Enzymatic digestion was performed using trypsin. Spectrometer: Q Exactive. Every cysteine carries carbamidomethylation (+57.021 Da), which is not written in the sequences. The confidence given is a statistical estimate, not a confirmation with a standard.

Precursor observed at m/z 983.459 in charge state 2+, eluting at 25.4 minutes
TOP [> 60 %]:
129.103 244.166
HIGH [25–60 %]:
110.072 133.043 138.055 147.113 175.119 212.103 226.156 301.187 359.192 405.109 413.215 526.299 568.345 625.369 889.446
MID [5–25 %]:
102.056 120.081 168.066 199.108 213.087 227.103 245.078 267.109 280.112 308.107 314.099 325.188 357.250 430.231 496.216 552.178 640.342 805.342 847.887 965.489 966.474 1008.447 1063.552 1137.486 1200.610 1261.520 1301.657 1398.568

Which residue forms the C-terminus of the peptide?
K (lysine).

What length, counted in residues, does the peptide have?
16 residues.

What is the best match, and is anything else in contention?
N[Deamidated]ECFLTHKDDHPNLPK
Confidence: 98%

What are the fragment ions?
102.056 (immonium E) | 110.072 (immonium H) | 120.081 (immonium F) | 129.103 (y1-H2O) | 133.043 (immonium C(cam)) | 147.113 (y1) | 226.156 (y2-H2O) | 244.166 (y2) | 245.078 (b2) | 325.188 (internal PNL) | 357.250 (y3) | 405.109 (b3) | 496.216 (internal HKDD) | 552.178 (b4) | 568.345 (y5) | 805.342 (b13^2) | 1063.552 (y9) | 1200.610 (y10) | 1261.520 (b10) | 1301.657 (y11) | 1398.568 (b11)

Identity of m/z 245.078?
Assignment for m/z 245.078: b2, i.e. the first 2 residues (NE), charge 1+.